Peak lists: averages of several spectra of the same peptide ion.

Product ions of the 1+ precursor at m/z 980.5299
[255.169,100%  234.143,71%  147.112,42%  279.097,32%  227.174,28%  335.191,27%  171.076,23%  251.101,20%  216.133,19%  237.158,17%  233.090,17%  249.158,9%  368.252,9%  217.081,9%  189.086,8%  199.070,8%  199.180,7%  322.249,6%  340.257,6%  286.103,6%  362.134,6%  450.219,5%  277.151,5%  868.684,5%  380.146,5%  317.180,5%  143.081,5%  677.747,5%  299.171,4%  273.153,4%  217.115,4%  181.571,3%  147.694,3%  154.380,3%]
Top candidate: L[Formyl]LIYDTSK [confident]
Cleavages seen: 6 of 7; Order taken from the database: L1-L2
Labelled peaks: {"147.112": "y1", "234.143": "y2", "335.191": "y3", "450.219": "y4", "255.169": "b2", "368.252": "b3", "216.133": "y2-H2O", "317.180": "y3-H2O", "227.174": "a2", "340.257": "a3", "171.076": "internal TS-H2O", "189.086": "internal TS", "199.070": "internal DT-H2O", "217.081": "internal DT", "249.158": "internal IY-CO", "251.101": "internal YD-CO", "277.151": "internal IY", "279.097": "internal YD", "362.134": "internal YDT-H2O", "380.146": "internal YDT"}

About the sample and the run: Fragmentation: HCD.